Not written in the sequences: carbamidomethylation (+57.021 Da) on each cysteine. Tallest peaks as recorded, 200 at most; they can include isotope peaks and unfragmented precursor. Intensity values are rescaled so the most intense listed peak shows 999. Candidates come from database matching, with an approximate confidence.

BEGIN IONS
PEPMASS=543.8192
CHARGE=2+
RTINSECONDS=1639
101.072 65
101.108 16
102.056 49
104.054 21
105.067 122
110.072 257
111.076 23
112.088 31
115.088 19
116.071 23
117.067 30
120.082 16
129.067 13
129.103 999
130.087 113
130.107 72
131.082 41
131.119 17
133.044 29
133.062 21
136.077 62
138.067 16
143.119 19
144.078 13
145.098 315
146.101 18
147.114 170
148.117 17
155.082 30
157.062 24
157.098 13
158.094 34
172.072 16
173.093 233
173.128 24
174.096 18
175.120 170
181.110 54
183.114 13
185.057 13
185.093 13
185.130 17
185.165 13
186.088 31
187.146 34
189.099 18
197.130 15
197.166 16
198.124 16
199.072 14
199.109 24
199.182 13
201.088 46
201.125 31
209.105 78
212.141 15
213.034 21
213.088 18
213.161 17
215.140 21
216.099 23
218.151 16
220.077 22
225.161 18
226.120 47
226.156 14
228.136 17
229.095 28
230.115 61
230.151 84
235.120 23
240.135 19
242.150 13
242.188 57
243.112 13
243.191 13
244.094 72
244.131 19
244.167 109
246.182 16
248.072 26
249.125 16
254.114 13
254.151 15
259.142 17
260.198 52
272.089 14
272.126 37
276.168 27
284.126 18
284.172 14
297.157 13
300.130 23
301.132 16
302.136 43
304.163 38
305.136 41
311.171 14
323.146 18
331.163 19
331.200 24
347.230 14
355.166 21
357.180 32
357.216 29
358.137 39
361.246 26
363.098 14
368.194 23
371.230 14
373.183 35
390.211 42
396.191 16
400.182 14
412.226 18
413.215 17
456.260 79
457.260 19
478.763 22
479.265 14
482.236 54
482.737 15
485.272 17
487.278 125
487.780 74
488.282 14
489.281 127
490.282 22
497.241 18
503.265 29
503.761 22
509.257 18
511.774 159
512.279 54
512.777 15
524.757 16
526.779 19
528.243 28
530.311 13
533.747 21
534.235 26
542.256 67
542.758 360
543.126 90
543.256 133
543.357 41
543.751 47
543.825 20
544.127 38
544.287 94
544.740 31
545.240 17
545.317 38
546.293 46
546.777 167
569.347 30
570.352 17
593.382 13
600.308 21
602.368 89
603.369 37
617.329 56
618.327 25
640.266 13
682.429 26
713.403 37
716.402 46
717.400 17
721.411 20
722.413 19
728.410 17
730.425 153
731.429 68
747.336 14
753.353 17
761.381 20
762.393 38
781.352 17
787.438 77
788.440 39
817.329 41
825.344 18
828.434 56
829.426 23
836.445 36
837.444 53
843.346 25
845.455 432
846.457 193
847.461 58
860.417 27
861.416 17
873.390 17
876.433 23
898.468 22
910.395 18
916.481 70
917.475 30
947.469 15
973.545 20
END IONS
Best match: LKDQIVNTR, probability 99%
Molecular formula: C46H83N15O15
Monoisotopic mass: 1085.6193 Da
Cleavages seen: 8 of 8
Source protein: 3-keto-steroid reductase ERG27 (ERG27, Q5A888)
Residues: 336-344
Protein's organism: Candida albicans
Observed mass: 1085.624 Da
Order not shown by the fragments: none
Labelled peaks: 101.072 immonium Q, 101.108 immonium K, 112.088 immonium R-NH3, 158.094 y1-NH3+, 175.120 y1+, 225.161 b2-NH3+, 242.188 b2+, 243.191 b2+ 13C, 259.142 y2-NH3+, 276.168 y2+, 357.180 internal DQI, 357.216 b3+, 373.183 y3-NH3+, 390.211 y3+, 478.763 y8-NH3++, 479.265 y8-NH3++ 13C, 485.272 b4+, 487.278 y8++, 487.780 y8++ 13C, 488.282 y8++ 13C2, 489.281 y4+, 490.282 y4+ 13C, 602.368 y5+, 603.369 y5+ 13C, 713.403 y6-NH3+, 730.425 y6+, 731.429 y6+ 13C, 828.434 y7-NH3+, 845.455 y7+, 846.457 y7+ 13C, 847.461 y7+ 13C2, 973.545 y8+
Likely co-fragmented peptide: SCDSSSVTLK (2+, m/z 542.26): 147.114 y1+, 248.072 b2+, 260.198 y2+, 361.246 y3+, 363.098 b3+, 721.411 y7+, 836.445 y8+

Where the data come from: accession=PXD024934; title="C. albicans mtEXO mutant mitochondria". organism=Candida albicans. Sample conditions: material: isolated mitochondria; extract: FASP trypsin digest. Proteins were cut into peptides with trypsin. Instrument and fragmentation method: LTQ Orbitrap Elite, HCD.